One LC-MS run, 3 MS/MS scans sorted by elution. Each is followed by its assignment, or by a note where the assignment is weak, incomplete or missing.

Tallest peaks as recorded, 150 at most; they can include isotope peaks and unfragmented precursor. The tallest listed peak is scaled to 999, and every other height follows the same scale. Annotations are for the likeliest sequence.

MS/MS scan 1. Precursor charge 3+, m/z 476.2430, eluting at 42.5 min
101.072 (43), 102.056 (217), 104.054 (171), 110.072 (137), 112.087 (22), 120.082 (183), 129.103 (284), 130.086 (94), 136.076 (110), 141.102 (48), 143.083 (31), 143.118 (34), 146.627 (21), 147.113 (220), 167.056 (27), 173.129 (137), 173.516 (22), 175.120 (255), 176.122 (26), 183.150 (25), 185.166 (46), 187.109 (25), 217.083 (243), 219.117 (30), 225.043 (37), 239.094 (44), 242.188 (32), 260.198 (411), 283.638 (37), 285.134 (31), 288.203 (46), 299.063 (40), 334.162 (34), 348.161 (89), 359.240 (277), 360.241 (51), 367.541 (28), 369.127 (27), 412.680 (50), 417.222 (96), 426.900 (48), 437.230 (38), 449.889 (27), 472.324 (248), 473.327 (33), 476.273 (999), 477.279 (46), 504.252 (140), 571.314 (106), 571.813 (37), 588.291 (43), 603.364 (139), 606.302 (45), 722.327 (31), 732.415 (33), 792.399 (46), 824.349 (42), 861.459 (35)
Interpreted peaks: 175.12 y1, 288.20 y2, 359.24 y3, 472.32 y4, 603.36 y5, 732.42 y6, 861.46 y7, 437.23 b3, 219.12 b3++, 283.64 b4++, 348.16 b5++, 824.35 b6, 412.68 b6++, 102.06 imm. E, 104.05 imm. M, 110.07 imm. H, 112.09 imm. R-NH3, 176.12 y1 M+1, 360.24 y3 M+1, 473.33 y4 M+1
Peptide: KNH[Carbamidomethyl]EEEMLALR
Match confidence: tentative, 55%
Other contenders: K[Carbamidomethyl]NHEEEMLALR [speculative, 10%]; other [speculative, 35%]
The site of the modification is ambiguous.

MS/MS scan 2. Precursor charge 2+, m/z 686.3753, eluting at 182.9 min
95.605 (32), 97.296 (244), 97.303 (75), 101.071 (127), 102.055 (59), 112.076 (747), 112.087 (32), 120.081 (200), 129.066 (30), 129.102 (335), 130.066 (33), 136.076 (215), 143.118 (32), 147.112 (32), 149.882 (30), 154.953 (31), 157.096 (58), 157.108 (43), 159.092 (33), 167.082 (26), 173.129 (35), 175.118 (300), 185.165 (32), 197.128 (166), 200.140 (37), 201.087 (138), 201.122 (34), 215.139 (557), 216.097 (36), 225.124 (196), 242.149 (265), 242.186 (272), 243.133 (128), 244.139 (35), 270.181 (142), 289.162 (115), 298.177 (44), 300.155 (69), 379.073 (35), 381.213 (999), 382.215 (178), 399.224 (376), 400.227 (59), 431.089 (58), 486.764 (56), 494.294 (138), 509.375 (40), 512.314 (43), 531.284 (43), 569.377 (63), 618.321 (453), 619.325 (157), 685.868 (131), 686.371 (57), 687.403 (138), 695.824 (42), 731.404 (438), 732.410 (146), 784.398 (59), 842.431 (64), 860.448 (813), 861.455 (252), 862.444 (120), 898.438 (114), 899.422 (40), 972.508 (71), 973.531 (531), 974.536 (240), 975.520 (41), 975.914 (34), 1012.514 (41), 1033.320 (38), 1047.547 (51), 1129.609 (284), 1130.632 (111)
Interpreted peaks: 175.12 y1, 289.16 y2, 531.28 y4, 618.32 y5, 731.40 y6, 860.45 y7, 973.53 y8, 243.13 b2, 399.22 b3, 157.11 y1-H2O, 842.43 y7-H2O, 225.12 b2-H2O, 381.21 b3-H2O, 494.29 b4-H2O, 102.06 a1, 215.14 a2, 173.13 internal-IS-CO, 201.12 internal-IS, 242.19 internal-IK[Formyl]-CO, 270.18 internal-IK[Formyl], 112.09 imm. R-NH3, 244.14 b2 M+1, 382.22 b3-H2O M+1, 400.23 b3 M+1, 619.33 y5 M+1, 732.41 y6 M+1, 861.46 y7 M+1, 974.54 y8 M+1
Peptide: EIK[Formyl]IEISELNR
Match confidence: good, 90%
Other contenders: -

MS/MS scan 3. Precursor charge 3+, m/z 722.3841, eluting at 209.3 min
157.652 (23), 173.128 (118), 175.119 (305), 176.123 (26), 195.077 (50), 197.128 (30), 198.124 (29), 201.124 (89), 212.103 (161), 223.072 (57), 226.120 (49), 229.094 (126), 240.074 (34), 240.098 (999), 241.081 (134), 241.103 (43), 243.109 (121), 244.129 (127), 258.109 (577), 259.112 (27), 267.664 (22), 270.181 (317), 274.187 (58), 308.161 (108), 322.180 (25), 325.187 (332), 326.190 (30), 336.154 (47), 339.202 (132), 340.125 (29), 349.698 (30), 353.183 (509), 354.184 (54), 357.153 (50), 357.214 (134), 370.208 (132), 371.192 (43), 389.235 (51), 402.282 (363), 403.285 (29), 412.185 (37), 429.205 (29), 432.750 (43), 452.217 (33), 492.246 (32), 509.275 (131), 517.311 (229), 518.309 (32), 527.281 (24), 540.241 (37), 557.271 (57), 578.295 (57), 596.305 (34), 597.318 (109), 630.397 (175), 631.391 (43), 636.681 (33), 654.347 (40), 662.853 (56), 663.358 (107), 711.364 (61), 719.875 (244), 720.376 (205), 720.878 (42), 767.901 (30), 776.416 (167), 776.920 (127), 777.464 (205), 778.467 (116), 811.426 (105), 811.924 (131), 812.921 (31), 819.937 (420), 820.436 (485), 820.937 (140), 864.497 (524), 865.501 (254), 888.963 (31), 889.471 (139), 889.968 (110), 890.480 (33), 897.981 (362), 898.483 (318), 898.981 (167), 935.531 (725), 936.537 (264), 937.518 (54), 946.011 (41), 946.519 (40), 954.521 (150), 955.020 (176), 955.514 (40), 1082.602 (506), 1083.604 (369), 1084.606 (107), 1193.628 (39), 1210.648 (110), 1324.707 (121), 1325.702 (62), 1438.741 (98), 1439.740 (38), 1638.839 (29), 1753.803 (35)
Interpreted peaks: 175.12 y1, 274.19 y2, 402.28 y3, 517.31 y4, 630.40 y5, 777.46 y6, 389.24 y6++, 864.50 y7, 432.75 y7++, 935.53 y8, 1082.60 y9, 1210.65 y10, 1324.71 y11, 662.85 y11++, 1438.74 y12, 719.88 y12++, 776.42 y13++, 1638.84 y14, 819.94 y14++, 897.98 y15++, 954.52 y16++, 636.68 y16+++, 258.11 b2, 371.19 b3, 527.28 b4, 1193.63 y10-NH3, 597.32 y10-NH3++, 654.35 y11-NH3++, 711.36 y12-NH3++, 767.90 y13-NH3++, 811.43 y14-NH3++, 888.96 y15-H2O++, 889.47 y15-NH3++, 946.01 y16-NH3++, 240.10 b2-H2O, 241.08 b2-NH3, 353.18 b3-H2O, 509.28 b4-H2O, 596.31 b5-H2O, 173.13 internal-SL-CO, 201.12 internal-SL, 226.12 internal-K[Formyl]S-H2O, 229.09 internal-NN, 243.11 internal-NQ, 244.13 internal-K[Formyl]S, 270.18 internal-IK[Formyl], 339.20 internal-IK[Formyl]S-H2O, 357.15 internal-NNQ, 357.21 internal-IK[Formyl]S, 176.12 y1 M+1, 241.10 b2-H2O M+1, 259.11 b2 M+1, 354.18 b3-H2O M+1, 403.29 y3 M+1, 720.38 y12++ M+1, 720.88 y12++ M+2, 776.92 y13++ M+1, 778.47 y6 M+1, 811.92 y14-NH3++ M+1, 820.44 y14++ M+1, 820.94 y14++ M+2, 865.50 y7 M+1, 889.97 y15-NH3++ M+1, 898.48 y15++ M+1, 898.98 y15++ M+2, 936.54 y8 M+1, 946.52 y16-NH3++ M+1, 955.02 y16++ M+1, 955.51 y16++ M+2, 1083.60 y9 M+1, 1084.61 y9 M+2, 1325.70 y11 M+1, 1439.74 y12 M+1
Peptide: EQIK[Formyl]SLNNQFASFIDKVR
Match confidence: good, 90%
Other contenders: -

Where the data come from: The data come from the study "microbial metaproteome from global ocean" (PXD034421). The sample comes from Escherichia coli. Sample conditions: material: seawater plankton. The digesting enzyme was trypsin. The mass spectrometer was Q Exactive.